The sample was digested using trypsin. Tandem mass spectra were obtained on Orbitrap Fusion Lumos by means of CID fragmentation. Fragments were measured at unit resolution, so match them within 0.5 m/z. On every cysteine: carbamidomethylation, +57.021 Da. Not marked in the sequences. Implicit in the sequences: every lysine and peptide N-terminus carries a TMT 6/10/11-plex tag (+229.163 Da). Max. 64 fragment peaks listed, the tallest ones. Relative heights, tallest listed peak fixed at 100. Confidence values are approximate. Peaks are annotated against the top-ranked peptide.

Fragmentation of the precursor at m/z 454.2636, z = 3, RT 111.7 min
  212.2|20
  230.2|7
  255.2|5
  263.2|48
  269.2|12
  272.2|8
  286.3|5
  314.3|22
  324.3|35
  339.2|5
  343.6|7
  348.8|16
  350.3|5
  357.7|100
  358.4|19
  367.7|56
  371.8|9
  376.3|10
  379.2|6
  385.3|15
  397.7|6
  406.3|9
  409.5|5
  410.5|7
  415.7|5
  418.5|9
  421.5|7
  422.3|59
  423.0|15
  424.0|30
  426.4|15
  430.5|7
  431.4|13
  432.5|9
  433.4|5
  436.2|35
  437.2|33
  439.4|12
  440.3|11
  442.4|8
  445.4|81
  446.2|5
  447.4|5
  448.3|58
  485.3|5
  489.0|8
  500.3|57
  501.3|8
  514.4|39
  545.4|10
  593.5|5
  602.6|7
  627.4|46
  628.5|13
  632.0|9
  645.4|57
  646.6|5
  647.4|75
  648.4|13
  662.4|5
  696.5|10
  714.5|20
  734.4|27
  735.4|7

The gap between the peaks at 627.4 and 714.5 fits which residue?
Gap: 87.1 | Match: serine (S) | Residue mass: 87.0

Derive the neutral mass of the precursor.
Multiplying (m/z − 1.00728) by 3 gives a neutral mass of 1359.769 Da.

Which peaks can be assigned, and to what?
272.2: y(2)
385.3: y(3)
500.3: y(4)
647.4: y(5)
324.3: y(5)++
734.4: y(6)
367.7: y(6)++
514.4: b(3)
627.4: b(4)
714.5: b(5)
357.7: b(5)++
431.4: b(6)++
545.4: b(8)++
255.2: y(2)-NH3
696.5: b(5)-H2O
348.8: b(5)-H2O++
422.3: b(6)-H2O++
448.3: precursor-H2O+++
501.3: y(4) isotope
628.5: b(4) isotope
648.4: y(5) isotope
735.4: y(6) isotope

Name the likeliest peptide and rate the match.
  VGQISFDLPR 99%

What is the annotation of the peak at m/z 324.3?
Assignment for m/z 324.3: y(5)++, i.e. the last 5 residues (FDLPR), charge 2+.

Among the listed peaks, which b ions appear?
b3, b4, b5, b6 and b8.

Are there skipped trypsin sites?
No.